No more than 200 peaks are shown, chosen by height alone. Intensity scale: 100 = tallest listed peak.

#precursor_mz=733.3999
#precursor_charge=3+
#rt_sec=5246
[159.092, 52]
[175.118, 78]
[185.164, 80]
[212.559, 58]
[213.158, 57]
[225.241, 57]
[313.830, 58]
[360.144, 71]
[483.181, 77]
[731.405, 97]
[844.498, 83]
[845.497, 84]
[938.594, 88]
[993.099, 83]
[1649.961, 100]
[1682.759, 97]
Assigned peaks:
* 175.118 = y1 +R
* 731.405 = y6
* 844.498 = y7 +I
* 213.158 = b2 +LV
* 185.164 = a2
* 845.497 = y7 M+1
Candidate: LVELLNEIATEEITNDLLR
Assignment confidence: 0.60
Observed mass: 2197.178 Da

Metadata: Taxon: Elysia crispata. The study characterises the protein composition of mucus secreted by the photosynthetic sea slug Elysia crispata. Mucus was collected from laboratory-reared adults as three pooled samples (seven animals each) to assess sampling reproducibility and annotate mucus protein functions. Conditions of this sample: material: mucus; time: adult. Digestion protease: trypsin. Data were collected with HCD fragmentation on Q Exactive.